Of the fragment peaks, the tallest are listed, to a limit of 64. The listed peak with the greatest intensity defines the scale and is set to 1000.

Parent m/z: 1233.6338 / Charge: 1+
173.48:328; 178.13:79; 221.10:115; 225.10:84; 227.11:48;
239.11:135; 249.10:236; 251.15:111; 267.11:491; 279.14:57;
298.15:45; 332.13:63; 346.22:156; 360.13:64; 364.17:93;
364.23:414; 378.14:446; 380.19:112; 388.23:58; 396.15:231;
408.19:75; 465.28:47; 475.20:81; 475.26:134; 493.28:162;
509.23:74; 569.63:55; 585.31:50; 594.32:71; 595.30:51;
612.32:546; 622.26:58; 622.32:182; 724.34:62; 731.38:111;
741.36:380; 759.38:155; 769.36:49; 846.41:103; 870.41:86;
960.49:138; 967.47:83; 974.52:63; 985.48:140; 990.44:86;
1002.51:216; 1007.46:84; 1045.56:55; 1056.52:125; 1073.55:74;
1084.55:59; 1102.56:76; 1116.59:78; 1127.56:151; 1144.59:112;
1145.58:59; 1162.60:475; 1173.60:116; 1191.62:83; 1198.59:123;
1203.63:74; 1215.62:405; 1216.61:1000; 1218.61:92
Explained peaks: 388.23 -> y4, 475.26 -> y5, 612.32 -> y6, 741.36 -> y7, 870.41 -> y8, 1007.46 -> y9, 364.23 -> b3, 493.28 -> b4, 622.32 -> b5, 759.38 -> b6, 846.41 -> b7, 1002.51 -> b8, 1073.55 -> b9, 1144.59 -> b10, 595.30 -> y6-NH3, 724.34 -> y7-NH3, 990.44 -> y9-NH3, 985.48 -> b8-NH3, 1056.52 -> b9-NH3, 1127.56 -> b10-NH3, 731.38 -> a6, 974.52 -> a8, 1045.56 -> a9, 1116.59 -> a10, 1215.62 -> precursor-H2O, 1216.61 -> precursor-NH3, 225.10 -> int(HS), 239.11 -> int(HE-CO), 249.10 -> int(HE-H2O), 251.15 -> int(LH), 267.11 -> int(HE), 378.14 -> int(HEE-H2O), 380.19 -> int(LHE), 396.15 -> int(HEE), 509.23 -> int(LHEE)
Interpretation: LLHEEHSRAAA
Certainty: almost certain
PTMs: none
Monoisotopic mass: 1232.6262 Da
Precursor error: +0.3 ppm
Intensity explained: 70%
Bond coverage: 9 of 10
Taxon: Homo sapiens
Neutral mass: 1232.627 Da
Residues the ladder does not order: none

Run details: Source species: Homo sapiens. Recorded for this sample: run type: fraction series; strain: SK-N-MC expressing HLA-A*02:01; material: cells; health: Ewing sarcoma; treatment: untreated; extract: HLA class I peptides (bb7.2 immunoprecipitation); fraction: 9. Digestion: none; peptides measured without protease treatment. The mass spectrometer was Orbitrap Fusion.